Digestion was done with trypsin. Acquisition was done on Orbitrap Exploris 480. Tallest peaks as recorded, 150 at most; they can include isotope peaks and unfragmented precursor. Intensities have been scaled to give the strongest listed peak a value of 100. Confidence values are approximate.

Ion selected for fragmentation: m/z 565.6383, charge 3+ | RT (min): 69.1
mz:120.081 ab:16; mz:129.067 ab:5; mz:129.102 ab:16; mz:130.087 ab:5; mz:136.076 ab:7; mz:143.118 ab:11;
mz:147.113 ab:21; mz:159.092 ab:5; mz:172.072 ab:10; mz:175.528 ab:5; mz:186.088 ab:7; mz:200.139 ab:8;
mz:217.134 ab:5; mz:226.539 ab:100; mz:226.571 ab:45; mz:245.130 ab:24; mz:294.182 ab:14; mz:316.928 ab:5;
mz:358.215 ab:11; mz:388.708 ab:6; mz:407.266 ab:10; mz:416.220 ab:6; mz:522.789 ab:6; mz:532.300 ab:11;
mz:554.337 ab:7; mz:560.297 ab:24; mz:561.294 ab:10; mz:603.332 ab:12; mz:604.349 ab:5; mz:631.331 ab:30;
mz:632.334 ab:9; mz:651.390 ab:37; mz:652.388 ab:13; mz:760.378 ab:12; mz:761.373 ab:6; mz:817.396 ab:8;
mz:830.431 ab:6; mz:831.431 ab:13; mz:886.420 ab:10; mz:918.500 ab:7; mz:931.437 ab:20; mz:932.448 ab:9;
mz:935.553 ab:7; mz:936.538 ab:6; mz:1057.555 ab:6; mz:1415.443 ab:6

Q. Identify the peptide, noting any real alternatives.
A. FRGAGAAEGNLPFLFK 99%

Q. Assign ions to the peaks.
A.
* 120.081 = imm F
* 129.067 = int. GA
* 129.102 = y1-H2O
* 130.087 = y1-NH3
* 147.113 = y1
* 172.072 = int. GN
* 186.088 = int. GAG
* 245.130 = b5 2+
* 294.182 = y2
* 358.215 = int. LPF
* 407.266 = y3
* 532.300 = a6
* 554.337 = y4
* 560.297 = b6
* 631.331 = b7
* 632.334 = b7 13C
* 651.390 = y5
* 652.388 = y5 13C
* 760.378 = b8
* 817.396 = b9
* 918.500 = y8-NH3
* 931.437 = b10
* 932.448 = b10 13C
* 935.553 = y8

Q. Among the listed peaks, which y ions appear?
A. y1, y2, y3, y4, y5 and y8.

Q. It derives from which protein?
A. Mannose-6-phosphate isomerase (FOMPIDRAFT_1027596, S8EI95, Fomitopsis schrenkii), residues 86 to 101.

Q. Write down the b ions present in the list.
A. b5, b6, b7, b8, b9 and b10.

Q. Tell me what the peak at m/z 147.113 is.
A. m/z 147.113 is labelled y1, which refers to the last residue (K), charge 1+.